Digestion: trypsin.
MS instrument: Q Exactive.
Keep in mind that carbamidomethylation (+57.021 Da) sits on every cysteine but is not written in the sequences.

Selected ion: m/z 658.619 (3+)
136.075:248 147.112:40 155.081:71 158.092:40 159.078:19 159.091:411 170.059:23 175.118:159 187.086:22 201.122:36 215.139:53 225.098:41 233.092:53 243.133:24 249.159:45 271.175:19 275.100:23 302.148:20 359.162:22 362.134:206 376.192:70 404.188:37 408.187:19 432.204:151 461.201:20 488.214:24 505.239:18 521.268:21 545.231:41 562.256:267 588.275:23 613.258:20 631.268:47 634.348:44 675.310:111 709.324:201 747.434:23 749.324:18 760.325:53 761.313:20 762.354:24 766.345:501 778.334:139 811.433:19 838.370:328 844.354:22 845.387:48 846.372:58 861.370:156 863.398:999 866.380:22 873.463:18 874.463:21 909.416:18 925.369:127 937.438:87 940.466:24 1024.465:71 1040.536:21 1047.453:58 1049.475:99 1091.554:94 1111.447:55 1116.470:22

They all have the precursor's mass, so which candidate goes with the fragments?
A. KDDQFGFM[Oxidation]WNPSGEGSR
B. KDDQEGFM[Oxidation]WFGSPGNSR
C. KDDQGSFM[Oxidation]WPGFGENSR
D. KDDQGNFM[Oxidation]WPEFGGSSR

Answer: C, KDDQGSFM[Oxidation]WPGFGENSR. Matched b and y ions: 4 for A, 3 for B, 13 for C and 2 for D.

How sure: 0.99
Annotated peaks: int. PG 155.081, y1-NH3 158.092, imm. W 159.091, y1 175.118, int. PGF 302.148, y3 376.192, y8(2+) 432.204, int. PGFGE 488.214, y4 505.239, y5-NH3 545.231, y5 562.256, b6-H2O 613.258, b6 631.268, y6 709.324, y7-NH3 749.324, b7-H2O 760.325, b7-NH3 761.313, y7 766.345, b7 778.334, y8-H2O 845.387, y8-NH3 846.372, b8-CH4SO 861.370, y8 863.398, b8 925.369, b9-CH4SO 1047.453, y9 1049.475, b9 1111.447